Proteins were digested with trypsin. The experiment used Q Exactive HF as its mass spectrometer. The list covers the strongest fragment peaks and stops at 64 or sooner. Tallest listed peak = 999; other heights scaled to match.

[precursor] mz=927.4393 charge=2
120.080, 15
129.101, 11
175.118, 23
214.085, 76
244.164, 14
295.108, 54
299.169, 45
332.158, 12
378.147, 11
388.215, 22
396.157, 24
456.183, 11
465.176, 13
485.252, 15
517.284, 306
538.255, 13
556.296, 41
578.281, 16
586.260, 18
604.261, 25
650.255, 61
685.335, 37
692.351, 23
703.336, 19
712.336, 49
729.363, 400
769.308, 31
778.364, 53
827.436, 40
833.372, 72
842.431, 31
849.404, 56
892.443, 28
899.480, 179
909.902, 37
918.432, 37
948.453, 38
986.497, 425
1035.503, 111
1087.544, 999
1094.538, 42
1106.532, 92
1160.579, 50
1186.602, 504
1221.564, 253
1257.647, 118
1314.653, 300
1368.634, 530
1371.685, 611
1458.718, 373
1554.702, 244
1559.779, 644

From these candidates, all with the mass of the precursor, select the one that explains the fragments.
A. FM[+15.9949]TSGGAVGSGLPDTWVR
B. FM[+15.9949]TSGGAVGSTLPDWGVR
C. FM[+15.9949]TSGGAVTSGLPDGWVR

It's C: FM[+15.9949]TSGGAVTSGLPDGWVR. b and y ions matched to peaks: 9 for A, 11 for B and 13 for C.

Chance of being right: 99%
Assigned peaks: Imm-F 120.080, y1 175.118, b2 295.108, b3-CH4SO 332.158, b3-H2O 378.147, b3 396.157, int. PDGW 456.183, b4-H2O 465.176, y4 517.284, b7-H2O 650.255, b8-CH4SO 703.336, y6-NH3 712.336, y6 729.363, y7 842.431, y8 899.480, prec-H2O^2+ 918.432, y9 986.497, y10 1087.544, y11 1186.602, y12 1257.647, y13 1314.653, y14 1371.685, y15 1458.718, y16 1559.779